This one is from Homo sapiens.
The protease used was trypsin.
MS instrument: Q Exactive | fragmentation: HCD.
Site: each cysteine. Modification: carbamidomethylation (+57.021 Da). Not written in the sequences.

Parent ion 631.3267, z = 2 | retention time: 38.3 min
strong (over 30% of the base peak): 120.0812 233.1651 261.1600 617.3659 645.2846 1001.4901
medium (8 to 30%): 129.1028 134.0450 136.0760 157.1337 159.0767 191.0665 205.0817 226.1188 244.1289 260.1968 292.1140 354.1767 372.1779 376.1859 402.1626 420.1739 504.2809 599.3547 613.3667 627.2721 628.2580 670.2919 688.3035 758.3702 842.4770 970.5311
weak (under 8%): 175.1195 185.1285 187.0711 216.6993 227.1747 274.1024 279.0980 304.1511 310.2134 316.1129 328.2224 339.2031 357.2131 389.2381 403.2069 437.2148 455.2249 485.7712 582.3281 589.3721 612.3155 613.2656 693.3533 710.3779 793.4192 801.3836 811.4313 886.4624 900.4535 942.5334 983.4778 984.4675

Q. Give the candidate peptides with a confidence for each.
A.
1. FLDKLPQQTGD - near certain, 99%

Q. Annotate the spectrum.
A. 134.05 is y1; 191.07 is y2; 292.11 is y3; 420.17 is y4; 645.28 is y6; 758.37 is y7; 886.46 is y8; 1001.49 is y9; 261.16 is b2; 376.19 is b3; 504.28 is b4; 617.37 is b5; 842.48 is b7; 970.53 is b8; 485.77 is b8^2; 274.10 is y3-H2O; 402.16 is y4-H2O; 627.27 is y6-H2O; 628.26 is y6-NH3; 983.48 is y9-H2O; 984.47 is y9-NH3; 599.35 is b5-H2O; 233.17 is a2; 589.37 is a5; 159.08 is int. TG; 226.12 is int. PQ; 244.13 is int. DK; 339.20 is int. LPQ; 354.18 is int. PQQ; 357.21 is int. LDK; 455.22 is int. PQQT; 120.08 is immonium F

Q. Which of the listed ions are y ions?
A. y1, y2, y3, y4, y6, y7, y8 and y9.

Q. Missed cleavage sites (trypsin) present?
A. Number missed: 1, directly after K4.

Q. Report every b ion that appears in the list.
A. b2, b3, b4, b5, b7 and b8.

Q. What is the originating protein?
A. Stimulator of interferon genes protein (STING1, Q86WV6), residues 221 to 231.